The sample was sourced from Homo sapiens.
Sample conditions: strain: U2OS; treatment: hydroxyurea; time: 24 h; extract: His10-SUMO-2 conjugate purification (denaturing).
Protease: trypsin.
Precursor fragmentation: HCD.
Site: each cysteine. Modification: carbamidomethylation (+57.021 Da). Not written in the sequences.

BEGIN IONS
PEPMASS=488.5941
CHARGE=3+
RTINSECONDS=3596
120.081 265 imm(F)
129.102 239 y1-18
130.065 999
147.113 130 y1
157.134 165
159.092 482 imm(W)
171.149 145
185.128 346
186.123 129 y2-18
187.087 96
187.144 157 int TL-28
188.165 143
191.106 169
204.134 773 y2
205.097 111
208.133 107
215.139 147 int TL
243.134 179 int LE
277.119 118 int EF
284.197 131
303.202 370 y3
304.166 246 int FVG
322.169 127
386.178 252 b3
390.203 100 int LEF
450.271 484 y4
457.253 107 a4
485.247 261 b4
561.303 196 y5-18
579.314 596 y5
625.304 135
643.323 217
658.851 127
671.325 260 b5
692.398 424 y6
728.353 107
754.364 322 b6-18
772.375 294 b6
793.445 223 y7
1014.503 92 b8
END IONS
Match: NDRVWTLEFVGK
Certainty: 99%
PTMs: none
Calculated mass: 1462.7569 Da
Precursor error: +2.5 ppm
Explained intensity: 69%
From protein: BEN domain-containing protein 3 (BEND3, Q5T5X7)
Residues: 627-638
Precursor neutral mass: 1462.760 Da
Order not fixed by the main ion series: N1-R3